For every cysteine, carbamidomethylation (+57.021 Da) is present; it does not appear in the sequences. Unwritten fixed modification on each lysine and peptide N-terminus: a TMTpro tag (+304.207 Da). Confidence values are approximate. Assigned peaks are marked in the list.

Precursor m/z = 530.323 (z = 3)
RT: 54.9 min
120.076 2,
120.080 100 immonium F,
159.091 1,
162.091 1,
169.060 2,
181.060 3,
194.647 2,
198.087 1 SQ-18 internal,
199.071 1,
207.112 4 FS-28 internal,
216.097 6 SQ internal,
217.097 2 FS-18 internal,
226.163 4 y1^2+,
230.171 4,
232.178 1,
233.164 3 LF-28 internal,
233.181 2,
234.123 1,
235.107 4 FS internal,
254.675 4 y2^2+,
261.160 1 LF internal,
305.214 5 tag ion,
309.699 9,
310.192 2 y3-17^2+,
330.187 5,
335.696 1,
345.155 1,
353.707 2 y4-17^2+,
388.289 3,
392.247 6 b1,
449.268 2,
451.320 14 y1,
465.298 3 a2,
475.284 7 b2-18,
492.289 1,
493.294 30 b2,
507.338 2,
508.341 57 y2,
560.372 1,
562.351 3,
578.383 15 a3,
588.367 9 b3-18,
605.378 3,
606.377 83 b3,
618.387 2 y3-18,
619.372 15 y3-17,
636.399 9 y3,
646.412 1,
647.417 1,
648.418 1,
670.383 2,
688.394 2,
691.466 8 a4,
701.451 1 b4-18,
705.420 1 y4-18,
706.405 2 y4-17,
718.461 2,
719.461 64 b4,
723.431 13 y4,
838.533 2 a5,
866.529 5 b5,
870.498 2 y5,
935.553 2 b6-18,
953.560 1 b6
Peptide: STLLFSQGK (0.99)
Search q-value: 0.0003; From protein: General transcription factor 3C polypeptide 3 (GTF3C3, Q9Y5Q9); Taxon: Homo sapiens; Observed mass: 1587.947 Da; Order not shown by the fragments: none

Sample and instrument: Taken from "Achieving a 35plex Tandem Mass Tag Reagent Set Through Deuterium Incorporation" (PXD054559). The origin of the sample is Homo sapiens. Experimental condition: material: cells. Protease used: trypsin. Ion dissociation was performed by HCD.